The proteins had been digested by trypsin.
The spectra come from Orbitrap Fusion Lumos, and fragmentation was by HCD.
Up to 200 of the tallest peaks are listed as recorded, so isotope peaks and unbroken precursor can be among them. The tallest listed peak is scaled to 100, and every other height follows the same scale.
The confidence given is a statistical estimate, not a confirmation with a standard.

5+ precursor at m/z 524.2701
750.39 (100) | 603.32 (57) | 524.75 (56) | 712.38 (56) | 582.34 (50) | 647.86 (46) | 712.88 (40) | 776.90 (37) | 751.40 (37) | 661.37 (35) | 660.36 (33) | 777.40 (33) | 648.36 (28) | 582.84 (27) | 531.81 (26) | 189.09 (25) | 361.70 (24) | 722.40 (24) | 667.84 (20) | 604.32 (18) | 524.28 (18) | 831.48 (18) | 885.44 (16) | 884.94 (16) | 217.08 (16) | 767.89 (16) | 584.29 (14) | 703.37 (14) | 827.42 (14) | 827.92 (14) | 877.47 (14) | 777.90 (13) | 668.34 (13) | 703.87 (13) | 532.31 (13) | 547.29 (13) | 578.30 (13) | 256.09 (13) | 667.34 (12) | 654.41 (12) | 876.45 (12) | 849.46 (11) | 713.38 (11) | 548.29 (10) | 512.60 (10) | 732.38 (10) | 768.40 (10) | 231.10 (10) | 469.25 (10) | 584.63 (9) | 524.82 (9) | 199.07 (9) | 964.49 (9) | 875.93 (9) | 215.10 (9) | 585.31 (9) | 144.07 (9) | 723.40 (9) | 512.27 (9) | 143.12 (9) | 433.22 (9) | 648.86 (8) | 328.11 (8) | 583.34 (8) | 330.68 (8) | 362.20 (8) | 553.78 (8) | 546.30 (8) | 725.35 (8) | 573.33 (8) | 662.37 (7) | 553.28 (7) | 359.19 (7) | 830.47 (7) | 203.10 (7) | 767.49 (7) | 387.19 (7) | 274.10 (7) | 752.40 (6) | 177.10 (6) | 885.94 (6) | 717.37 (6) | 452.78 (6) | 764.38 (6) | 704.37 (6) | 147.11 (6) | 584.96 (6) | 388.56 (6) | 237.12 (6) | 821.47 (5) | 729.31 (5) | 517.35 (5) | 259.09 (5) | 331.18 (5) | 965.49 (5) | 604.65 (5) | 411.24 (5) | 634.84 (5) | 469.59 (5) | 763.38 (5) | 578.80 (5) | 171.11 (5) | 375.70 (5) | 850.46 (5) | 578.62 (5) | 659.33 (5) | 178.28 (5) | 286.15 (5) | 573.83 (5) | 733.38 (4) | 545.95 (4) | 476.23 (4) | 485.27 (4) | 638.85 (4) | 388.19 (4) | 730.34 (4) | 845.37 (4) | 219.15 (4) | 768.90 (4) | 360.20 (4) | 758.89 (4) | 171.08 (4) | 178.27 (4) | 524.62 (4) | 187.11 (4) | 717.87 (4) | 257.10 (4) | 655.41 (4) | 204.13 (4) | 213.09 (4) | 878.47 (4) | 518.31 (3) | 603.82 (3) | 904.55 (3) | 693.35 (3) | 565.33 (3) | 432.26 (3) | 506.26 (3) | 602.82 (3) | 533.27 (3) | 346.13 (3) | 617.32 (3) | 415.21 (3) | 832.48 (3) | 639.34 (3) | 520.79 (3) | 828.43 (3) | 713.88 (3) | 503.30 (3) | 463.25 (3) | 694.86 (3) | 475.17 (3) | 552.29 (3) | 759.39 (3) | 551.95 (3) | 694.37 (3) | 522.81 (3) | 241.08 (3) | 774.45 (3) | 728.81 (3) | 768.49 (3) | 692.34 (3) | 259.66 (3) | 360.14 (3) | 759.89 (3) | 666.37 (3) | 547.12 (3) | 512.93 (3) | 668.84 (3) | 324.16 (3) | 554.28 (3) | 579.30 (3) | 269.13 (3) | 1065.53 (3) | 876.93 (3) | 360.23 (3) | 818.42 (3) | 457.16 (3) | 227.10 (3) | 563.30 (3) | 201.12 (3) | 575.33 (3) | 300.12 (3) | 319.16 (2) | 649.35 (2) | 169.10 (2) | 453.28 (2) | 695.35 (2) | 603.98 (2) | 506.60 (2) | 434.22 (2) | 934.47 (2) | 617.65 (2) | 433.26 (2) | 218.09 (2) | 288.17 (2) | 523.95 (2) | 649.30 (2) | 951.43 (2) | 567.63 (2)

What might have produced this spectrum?
ERFLGFVDTEEMTGTHLHRTIK (0.99)

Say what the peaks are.
int(LG-CO) 143.12, y1 147.11, int(LG) 171.11, int(VD-CO) 187.11, int(DT-CO) 189.09, int(DT-H2O) 199.07, int(TE-CO) 203.10, int(TE-H2O) 213.09, int(VD) 215.10, int(DT) 217.08, int(DT) iso1 218.09, int(TE) 231.10, int(EE-H2O) 241.08, int(EE) 259.09, b2-NH3 269.13, b2 286.15, int(DTE-H2O) 328.11, int(DTE) 346.13, int(TEE) 360.14, b6++ 375.70, y10+++ 388.56, b3-H2O 415.21, b3 433.22, b3 iso1 434.22, y7++ 452.78, y7++ iso1 453.28, int(DTEE) 475.17, y8++ 503.30, y4 517.35, a4 518.31, y9++ 531.81, y9++ iso1 532.31, b9++ 533.27, b4 546.30, y14+++ 551.95, y14+++ iso1 552.29, y10-H2O++ 573.33, y10-H2O++ iso1 573.83, a5 575.33, y10++ 582.34, y10++ iso1 582.84, y10++ iso2 583.34, b5-H2O 585.31, b5 603.32, b5 iso1 604.32, y11-H2O++ 638.85, y11-NH3++ 639.34, y11++ 647.86, y11++ iso1 648.36, y11++ iso2 648.86, y5 654.41, y5 iso1 655.41, y12-H2O++ 703.37, y12-H2O++ iso1 703.87, y12-H2O++ iso2 704.37, y12++ 712.38, y12++ iso1 712.88, y12++ iso2 713.38, y12++ iso3 713.88, a6 722.40, a6 iso1 723.40, b6-H2O 732.38, b6-H2O iso1 733.38, b6 750.39, b6 iso1 751.40, b6 iso2 752.40, y6 767.49, y13-H2O++ 767.89, y13-H2O++ iso1 768.40, y6 iso1 768.49, y13-H2O++ iso2 768.90, y13++ 776.90, y13++ iso1 777.40, y13++ iso2 777.90, y14-H2O++ 818.42, a7 821.47, y14++ 827.42, y14++ iso1 827.92, y14++ iso2 828.43, b7 849.46, b7 iso1 850.46, y15-H2O++ 875.93, y15++ 884.94, y15++ iso1 885.44, y15++ iso2 885.94, y7 904.55, y16++ 934.47, b8 964.49, b8 iso1 965.49, b9 1065.53

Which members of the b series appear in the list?
b2, b3, b4, b5, b6, b7, b8 and b9.